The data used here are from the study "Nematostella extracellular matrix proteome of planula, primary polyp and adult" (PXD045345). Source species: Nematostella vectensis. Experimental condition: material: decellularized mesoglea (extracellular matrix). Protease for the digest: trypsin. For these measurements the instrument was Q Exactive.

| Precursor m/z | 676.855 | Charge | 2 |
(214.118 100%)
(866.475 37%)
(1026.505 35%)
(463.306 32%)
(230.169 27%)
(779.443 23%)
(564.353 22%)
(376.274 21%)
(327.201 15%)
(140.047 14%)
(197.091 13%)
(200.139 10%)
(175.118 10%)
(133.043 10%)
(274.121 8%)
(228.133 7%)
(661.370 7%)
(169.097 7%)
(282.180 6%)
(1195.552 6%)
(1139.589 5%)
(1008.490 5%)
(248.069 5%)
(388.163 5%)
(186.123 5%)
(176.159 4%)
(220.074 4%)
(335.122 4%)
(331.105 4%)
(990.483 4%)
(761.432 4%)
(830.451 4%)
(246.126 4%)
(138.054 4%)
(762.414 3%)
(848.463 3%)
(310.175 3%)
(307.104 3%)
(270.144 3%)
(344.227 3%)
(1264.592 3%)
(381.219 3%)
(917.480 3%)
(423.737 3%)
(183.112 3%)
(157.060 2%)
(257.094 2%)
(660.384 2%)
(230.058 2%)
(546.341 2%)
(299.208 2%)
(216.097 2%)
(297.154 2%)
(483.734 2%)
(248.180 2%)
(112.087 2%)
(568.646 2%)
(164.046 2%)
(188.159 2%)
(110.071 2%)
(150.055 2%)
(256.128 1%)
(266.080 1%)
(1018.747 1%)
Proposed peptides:
* VNIC(+57.02)STNTSK(+229.16) (prob. 0.99)
Calculated mass: 1351.6969 Da | Bonds covered: 7 of 9 | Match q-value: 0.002 | Source protein: Calponin-homology (CH) domain-containing protein (NEMVEDRAFT_v1g239614, A7RNL3) | Position in protein: 1187-1196 | Neutral mass: 1351.695 Da | Order not fixed by the main ion series: V1-N2, T6-N7
Assigned peaks: 133.043 = imm. C(cam) | 186.123 = a2 | 197.091 = b2-NH3 | 200.139 = int(NI-CO) | 214.118 = b2 | 216.097 = int(TN) | 220.074 = int(C(+57.02)S-CO) | 228.133 = int(NI) | 230.058 = int(C(+57.02)S-H2O) | 230.169 = whole tag | 246.126 = int(IC(+57.02)-CO) | 248.069 = int(C(+57.02)S) | 274.121 = int(IC(+57.02)) | 299.208 = a3 | 310.175 = b3-NH3 | 327.201 = b3 | 376.274 = y1 | 381.219 = y5-H2O^2 | 388.163 = int(NIC(+57.02)) | 463.306 = y2 | 546.341 = y3-H2O | 564.353 = y3 | 660.384 = y4-H2O | 661.370 = y4-NH3 | 761.432 = y5-H2O | 762.414 = y5-NH3 | 779.443 = y5 | 848.463 = y6-H2O | 866.475 = y6 | 1008.490 = y7-H2O | 1026.505 = y7 | 1139.589 = y8